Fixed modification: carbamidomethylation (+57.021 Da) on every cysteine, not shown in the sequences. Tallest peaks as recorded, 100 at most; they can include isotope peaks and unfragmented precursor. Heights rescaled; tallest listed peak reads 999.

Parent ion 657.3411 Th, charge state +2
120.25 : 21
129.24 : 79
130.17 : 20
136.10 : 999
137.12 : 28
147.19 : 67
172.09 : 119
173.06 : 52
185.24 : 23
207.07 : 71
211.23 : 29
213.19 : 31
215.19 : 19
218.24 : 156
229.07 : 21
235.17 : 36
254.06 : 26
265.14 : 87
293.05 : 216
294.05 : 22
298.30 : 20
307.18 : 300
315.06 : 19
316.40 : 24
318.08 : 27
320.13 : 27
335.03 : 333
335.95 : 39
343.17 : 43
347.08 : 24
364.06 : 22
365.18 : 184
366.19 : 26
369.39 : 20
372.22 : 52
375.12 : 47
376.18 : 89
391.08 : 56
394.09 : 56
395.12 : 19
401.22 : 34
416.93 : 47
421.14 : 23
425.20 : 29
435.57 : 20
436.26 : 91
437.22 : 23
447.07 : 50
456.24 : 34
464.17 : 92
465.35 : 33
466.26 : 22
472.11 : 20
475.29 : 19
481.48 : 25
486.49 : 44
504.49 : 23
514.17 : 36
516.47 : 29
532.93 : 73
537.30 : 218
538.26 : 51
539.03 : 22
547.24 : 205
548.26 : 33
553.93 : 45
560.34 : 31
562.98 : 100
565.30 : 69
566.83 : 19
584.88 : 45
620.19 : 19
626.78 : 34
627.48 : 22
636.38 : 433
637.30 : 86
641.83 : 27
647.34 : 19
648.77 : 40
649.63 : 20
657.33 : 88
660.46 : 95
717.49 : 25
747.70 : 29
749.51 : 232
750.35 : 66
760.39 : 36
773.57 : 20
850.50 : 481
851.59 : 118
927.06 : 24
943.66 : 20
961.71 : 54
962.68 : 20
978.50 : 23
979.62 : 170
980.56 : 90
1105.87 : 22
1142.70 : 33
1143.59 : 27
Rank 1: [Carbamyl]-GAYETIVTAFAK
Match confidence: moderate
Runners-up: n/a
Precursor neutral mass: 1312.668 Da
Fragment ions: 136.10 = imm. Y; 147.19 = y1; 172.09 = b2; 218.24 = y2; 307.18 = a3; 335.03 = b3; 365.18 = y3; 366.19 = y3 isotope; 436.26 = y4; 437.22 = y4 isotope; 464.17 = b4; 465.35 = b4 isotope; 537.30 = y5; 538.26 = y5 isotope; 547.24 = b5-H2O; 548.26 = b5-H2O isotope; 562.98 = y10-H2O++; 565.30 = b5; 636.38 = y6; 637.30 = y6 isotope; 749.51 = y7; 750.35 = y7 isotope; 850.50 = y8; 851.59 = y8 isotope; 979.62 = y9; 980.56 = y9 isotope; 1142.70 = y10; 1143.59 = y10 isotope

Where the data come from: The analysed material came from Methylorubrum extorquens PA1. The sample: strain: PA1; material: bacterial cells. Digestion of the proteins employed trypsin. Spectra were acquired by HCD fragmentation; the instrument was Orbitrap Fusion. Low-resolution MS/MS; allow 0.5 m/z on fragment masses.